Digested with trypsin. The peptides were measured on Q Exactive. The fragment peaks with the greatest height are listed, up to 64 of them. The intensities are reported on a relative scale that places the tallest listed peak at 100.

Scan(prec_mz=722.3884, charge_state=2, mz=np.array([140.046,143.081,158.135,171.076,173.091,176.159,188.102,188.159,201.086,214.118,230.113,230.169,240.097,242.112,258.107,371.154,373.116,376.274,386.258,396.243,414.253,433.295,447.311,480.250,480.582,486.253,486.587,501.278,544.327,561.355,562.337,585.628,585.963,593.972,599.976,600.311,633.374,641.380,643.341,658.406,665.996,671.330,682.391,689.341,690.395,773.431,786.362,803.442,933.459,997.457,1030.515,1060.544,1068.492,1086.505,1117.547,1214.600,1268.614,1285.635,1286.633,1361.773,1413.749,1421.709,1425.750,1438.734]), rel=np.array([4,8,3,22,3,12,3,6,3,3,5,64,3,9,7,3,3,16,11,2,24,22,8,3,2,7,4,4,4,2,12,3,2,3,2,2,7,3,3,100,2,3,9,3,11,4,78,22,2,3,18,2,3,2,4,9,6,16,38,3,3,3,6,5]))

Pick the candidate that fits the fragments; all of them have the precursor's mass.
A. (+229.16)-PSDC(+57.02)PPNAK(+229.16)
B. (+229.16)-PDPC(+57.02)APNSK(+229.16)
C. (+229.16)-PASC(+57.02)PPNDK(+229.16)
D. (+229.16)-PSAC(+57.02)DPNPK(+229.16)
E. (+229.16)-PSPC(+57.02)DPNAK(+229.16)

Answer: E

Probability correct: 0.99
Annotated peaks: 376.274 y1, 447.311 y2, 561.355 y3, 658.406 y4, 773.431 y5, 933.459 y6, 1030.515 y7, 1117.547 y8, 414.253 b2, 671.330 b4, 786.362 b5, 997.457 b7, 1068.492 b8, 544.327 y3-17, 641.380 y4-17, 396.243 b2-18, 386.258 a2, 643.341 a4, 373.116 internal-PC(+57.02)D, 230.169 intact tag